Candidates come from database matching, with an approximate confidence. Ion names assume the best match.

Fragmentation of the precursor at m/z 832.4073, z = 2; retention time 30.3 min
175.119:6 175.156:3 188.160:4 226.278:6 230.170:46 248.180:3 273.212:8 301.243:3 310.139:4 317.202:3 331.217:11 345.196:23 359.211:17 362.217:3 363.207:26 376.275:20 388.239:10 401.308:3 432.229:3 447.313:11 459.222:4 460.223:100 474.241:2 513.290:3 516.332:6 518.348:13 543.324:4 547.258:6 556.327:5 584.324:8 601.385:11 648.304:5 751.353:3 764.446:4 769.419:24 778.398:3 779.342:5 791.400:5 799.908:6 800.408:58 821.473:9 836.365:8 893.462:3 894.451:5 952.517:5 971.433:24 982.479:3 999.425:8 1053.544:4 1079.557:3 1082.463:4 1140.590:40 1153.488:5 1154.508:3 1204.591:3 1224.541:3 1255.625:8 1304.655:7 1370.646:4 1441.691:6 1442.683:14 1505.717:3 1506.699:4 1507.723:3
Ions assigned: 460.223 -> b2 | 800.408 -> precursor-CH4SO++ | 230.170 -> intact tag | 1140.590 -> y9-CH4SO | 971.433 -> a7 | 345.196 -> b1 | 376.275 -> y1 | 518.348 -> y3 | 447.313 -> y2 | 601.385 -> y4-CH4SO | 821.473 -> y6-CH4SO | 999.425 -> b7 | 1255.625 -> y10-CH4SO | 836.365 -> b6 | 547.258 -> b3 | 648.304 -> b4 | 779.342 -> b5 | 952.517 -> y7-CH4SO | 1082.463 -> b8-CH4SO | 764.446 -> y5-CH4SO | 1224.541 -> b10-CH4SO | 751.353 -> a5 | 1204.591 -> y9 | 432.229 -> a2 | 317.202 -> a1
First choice: [TMT6plex]-DN[Deamidated]STMGYM[Oxidation]AAK[TMT6plex] [0.99]
Molecular formula: C64[13C]8H116N14[15N]2O24S2
Calculated mass: 1662.7999 Da
Precursor mass error: +0.1 ppm
Bond coverage: 10 of 10
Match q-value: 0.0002
Protein match: Heat shock protein HSP 90-alpha (HSP90AA1, P07900)
Observed mass: 1662.800 Da

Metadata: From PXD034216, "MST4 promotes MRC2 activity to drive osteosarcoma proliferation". Organism(s): Homo sapiens. Recorded for this sample: strain: SaOS-2; material: osteosarcoma cells; tmt mix: MST4 overexpression and empty vector control, three replicates each. The proteins had been digested by trypsin. Note that the data were acquired on Orbitrap Fusion with HCD fragmentation.